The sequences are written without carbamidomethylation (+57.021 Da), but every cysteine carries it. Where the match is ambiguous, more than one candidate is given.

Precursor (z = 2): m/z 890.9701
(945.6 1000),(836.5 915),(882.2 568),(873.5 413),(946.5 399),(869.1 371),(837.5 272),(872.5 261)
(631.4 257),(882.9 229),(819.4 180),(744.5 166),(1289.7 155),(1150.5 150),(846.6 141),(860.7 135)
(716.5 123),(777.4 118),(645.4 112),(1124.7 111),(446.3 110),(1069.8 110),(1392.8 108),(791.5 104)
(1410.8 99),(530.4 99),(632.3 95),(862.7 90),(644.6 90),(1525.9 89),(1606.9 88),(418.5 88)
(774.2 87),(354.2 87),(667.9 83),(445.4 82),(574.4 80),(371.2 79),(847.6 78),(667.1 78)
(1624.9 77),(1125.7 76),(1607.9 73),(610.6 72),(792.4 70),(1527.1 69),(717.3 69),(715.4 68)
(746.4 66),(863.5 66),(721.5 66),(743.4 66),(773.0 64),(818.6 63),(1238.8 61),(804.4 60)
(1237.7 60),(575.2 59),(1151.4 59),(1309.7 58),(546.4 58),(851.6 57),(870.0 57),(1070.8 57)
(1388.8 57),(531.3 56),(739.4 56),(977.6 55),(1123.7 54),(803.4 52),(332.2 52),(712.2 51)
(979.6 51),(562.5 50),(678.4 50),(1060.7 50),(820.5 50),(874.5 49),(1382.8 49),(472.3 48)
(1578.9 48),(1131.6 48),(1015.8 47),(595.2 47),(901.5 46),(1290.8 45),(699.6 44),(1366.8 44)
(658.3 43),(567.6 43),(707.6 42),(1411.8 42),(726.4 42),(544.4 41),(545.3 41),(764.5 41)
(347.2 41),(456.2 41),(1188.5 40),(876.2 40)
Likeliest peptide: RVHVTGADVMGWTPVR [secure]
Chemical formula: C78H125N25O21S; Calculated mass: 1779.9203 Da; Precursor mass error: +3.0 ppm; Bonds covered: 13 of 15; Species: Cutibacterium granulosum; Precursor neutral mass: 1779.926 Da
Interpreted peaks: {"y8": 945.6, "b8": 836.5, "prec-H2O++": 882.2, "y8 isotope": 946.5, "b8 isotope": 837.5, "b8-NH3": 819.4, "y12": 1289.7, "y7": 846.6, "y12++": 645.4, "b13-H2O": 1392.8, "b13": 1410.8, "y14": 1525.9, "b15": 1606.9, "y3": 371.2, "y7 isotope": 847.6, "y15": 1624.9, "y14 isotope": 1527.1, "y6": 715.4, "b7": 721.5, "b12": 1309.7, "y13": 1388.8, "b11": 1123.7, "y9": 1060.7, "b8-NH3 isotope": 820.5, "a13": 1382.8, "y4": 472.3, "a15": 1578.9, "y10": 1131.6, "y12 isotope": 1290.8, "y5": 658.3, "b13 isotope": 1411.8}

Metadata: The specimen is from Cutibacterium granulosum DSM 20700. Protease used: trypsin. Run on Orbitrap Fusion Lumos, fragmented with CID. Low-resolution MS/MS; allow 0.5 m/z on fragment masses.